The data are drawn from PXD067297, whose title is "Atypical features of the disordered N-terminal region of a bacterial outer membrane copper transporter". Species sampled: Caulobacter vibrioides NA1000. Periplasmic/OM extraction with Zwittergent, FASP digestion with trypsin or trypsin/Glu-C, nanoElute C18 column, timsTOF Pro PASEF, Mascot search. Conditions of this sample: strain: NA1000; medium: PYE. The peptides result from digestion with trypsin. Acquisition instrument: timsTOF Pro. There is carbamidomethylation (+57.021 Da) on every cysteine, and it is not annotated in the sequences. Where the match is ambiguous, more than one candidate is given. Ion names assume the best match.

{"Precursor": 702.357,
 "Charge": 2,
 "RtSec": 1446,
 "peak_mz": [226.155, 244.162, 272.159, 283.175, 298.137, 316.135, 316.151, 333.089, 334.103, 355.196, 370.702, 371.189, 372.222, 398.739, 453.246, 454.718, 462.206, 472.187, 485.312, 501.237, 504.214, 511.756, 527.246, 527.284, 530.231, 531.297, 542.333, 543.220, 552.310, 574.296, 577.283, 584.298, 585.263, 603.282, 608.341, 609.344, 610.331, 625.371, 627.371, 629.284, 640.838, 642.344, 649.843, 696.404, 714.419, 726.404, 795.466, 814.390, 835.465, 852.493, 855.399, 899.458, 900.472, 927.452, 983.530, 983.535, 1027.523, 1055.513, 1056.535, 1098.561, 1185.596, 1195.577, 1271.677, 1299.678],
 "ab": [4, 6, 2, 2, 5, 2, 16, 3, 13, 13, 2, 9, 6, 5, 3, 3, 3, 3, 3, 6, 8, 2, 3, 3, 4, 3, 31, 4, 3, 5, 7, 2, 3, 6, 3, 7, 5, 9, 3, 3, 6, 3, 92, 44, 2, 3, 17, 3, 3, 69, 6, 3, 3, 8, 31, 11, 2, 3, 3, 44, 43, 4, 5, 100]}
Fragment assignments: no ion series assigned
Proposed peptide: unidentified
Observed mass: 1402.699 Da